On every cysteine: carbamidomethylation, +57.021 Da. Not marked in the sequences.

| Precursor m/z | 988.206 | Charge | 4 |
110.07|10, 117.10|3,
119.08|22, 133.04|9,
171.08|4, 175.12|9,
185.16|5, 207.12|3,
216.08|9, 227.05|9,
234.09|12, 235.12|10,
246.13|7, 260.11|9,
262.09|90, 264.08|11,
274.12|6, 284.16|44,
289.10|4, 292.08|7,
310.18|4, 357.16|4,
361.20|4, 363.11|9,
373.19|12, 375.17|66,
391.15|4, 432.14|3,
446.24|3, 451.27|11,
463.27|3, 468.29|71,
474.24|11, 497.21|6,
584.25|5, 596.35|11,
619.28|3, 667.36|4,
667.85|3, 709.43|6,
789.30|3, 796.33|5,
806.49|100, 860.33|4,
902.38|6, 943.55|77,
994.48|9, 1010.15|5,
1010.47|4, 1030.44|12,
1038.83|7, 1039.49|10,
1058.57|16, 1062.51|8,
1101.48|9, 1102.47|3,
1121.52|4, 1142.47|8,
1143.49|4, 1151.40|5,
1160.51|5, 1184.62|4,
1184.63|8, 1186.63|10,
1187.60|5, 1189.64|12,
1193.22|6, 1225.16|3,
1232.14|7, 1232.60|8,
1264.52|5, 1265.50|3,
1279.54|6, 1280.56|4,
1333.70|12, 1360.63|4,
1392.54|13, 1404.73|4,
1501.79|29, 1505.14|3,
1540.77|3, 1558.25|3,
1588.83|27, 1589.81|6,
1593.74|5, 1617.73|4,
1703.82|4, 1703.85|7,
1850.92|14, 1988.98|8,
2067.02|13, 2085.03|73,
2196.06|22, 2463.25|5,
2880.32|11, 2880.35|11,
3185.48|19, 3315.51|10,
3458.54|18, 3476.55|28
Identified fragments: imm H = 110.07; imm C(cam) = 133.04; y1 = 175.12; int. PH-CO = 207.12; a2 = 234.09; int. PH = 235.12; int. CL-CO = 246.13; int. VC = 260.11; b2 = 262.09; int. CM-CO = 264.08; int. CL = 274.12; int. CQ = 289.10; int. CM = 292.08; b3-H2O = 357.16; int. CMA = 363.11; int. CLV = 373.19; b3 = 375.17; a4 = 446.24; y4-NH3 = 451.27; y4 = 468.29; b4 = 474.24; int. PHFD = 497.21; int. PHFDS = 584.25; y5 = 596.35; y11^2+ = 667.36; y6 = 709.43; y7 = 806.49; y8 = 943.55; y17^2+ = 994.48; y26^3+ = 1038.83; y9 = 1058.57; y27^3+ = 1062.51; y10 = 1186.63; b21-H2O^2+ = 1264.52; y11 = 1333.70; y12 = 1404.73; y13 = 1501.79; y14 = 1588.83; y15 = 1703.85; y16 = 1850.92; y18-H2O = 2067.02; y18 = 2085.03; y19-NH3 = 2196.06; y21 = 2463.25; y24 = 2880.35; y27 = 3185.48; y29-H2O = 3458.54; y29 = 3476.55
Match: TCLVCMASFCQEHLQPHFDSPAFQDHPLQPPVR (confident)
Mods: only the fixed ones | Monoisotopic mass: 3948.7957 Da | Intensity explained: 72% | Backbone bonds with an ion: 23 of 32 | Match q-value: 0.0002 | Neutral mass: 3948.795 Da | Order taken from the database: T1-C2, C5-M6, S8-F9, C10-E12, H13-Q15, P30-V32

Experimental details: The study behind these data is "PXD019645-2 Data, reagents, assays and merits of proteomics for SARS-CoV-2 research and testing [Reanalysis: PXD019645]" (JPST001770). Cleaved with trypsin. What were the spectra measured on? Orbitrap Fusion Lumos.